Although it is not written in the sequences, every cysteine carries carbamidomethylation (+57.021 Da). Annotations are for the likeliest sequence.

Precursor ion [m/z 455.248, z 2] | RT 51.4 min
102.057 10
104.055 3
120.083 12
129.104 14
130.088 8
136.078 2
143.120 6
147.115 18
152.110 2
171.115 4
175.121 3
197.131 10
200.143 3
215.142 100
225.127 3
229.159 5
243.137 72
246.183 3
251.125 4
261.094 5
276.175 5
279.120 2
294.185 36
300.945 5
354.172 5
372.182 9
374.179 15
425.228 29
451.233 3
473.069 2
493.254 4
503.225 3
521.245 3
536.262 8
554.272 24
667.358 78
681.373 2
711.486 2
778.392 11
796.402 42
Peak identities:
147.115: y(1)
294.185: y(2)
425.228: y(3)
554.272: y(4)
667.358: y(5)
796.402: y(6)
243.137: b(2)
129.104: y(1)-H2O
130.088: y(1)-NH3
276.175: y(2)-H2O
536.262: y(4)-H2O
778.392: y(6)-H2O
225.127: b(2)-H2O
215.142: a(2)
251.125: internal MF-CO
261.094: internal EM
279.120: internal MF
354.172: internal EIE-H2O
372.182: internal EIE
374.179: internal IEM
503.225: internal EIEM
102.057: E immonium
104.055: M immonium
120.083: F immonium
Assignment: LEIEMFK (0.99)
Modifications: none
Chemical formula: C42H68N8O12S
Share of listed intensity explained: 90%
Cleavages seen: 6 of 6
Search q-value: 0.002
Taxon: Brochothrix thermosphacta
Precursor neutral mass: 908.481 Da
Order taken from the database: none

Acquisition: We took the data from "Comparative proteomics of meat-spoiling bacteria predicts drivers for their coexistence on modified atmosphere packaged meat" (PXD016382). The sample: material: bacterial cells; medium: meat simulation medium; time: exponential growth phase. Digestion was done with trypsin. Mass spectrometer Q Exactive HF-X, fragmentation HCD.